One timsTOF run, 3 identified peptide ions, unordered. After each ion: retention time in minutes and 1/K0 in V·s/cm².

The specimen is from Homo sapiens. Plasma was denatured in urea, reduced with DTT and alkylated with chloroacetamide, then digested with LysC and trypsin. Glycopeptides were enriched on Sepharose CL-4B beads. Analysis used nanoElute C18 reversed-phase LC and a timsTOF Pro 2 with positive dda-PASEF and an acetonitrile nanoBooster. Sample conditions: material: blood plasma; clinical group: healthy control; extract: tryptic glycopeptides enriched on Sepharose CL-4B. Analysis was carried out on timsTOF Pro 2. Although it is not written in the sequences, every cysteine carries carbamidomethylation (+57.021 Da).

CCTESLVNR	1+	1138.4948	8.2	1.439
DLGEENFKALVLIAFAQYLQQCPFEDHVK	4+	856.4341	25.4	1.031
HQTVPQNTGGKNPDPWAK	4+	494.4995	9.3	0.858